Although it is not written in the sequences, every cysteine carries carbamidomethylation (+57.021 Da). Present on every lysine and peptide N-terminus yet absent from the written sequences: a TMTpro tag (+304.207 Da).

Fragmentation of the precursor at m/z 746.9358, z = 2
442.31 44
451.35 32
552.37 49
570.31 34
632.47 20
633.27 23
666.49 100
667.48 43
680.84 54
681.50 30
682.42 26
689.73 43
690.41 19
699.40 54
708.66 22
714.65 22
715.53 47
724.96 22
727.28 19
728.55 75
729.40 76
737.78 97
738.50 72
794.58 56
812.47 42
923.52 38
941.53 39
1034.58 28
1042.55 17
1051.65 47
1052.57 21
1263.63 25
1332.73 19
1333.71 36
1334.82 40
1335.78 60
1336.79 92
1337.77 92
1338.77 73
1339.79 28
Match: HQEIETK
Est. probability: 0.99
Molecular formula: C53[13C]14H111N13[15N]4O20 | Calculated monoisotopic mass: 1491.8542 Da | Mass error: +1.9 ppm | Share of listed intensity explained: 35% | Backbone bonds with an ion: 6 of 6 | Observed mass: 1491.857 Da | Order taken from the database: none
Annotation: precursor-H2O²⁺ (737.78); y4 (794.58); b3 (699.40); y2 (552.37); y6 (1051.65); b1 (442.31); b4 (812.47); b5 (941.53); y5 (923.52); b2 (570.31); y1 (451.35); y3 (681.50); y6-NH3 (1034.58); y6 M+1 (1052.57); b6 (1042.55)

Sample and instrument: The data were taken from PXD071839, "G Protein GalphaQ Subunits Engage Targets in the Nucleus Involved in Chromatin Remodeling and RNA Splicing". Taxonomy: Homo sapiens. Digested with trypsin. Note that the data were acquired on Orbitrap Fusion with CID fragmentation. The fragment scans are low resolution (about ±0.5 m/z).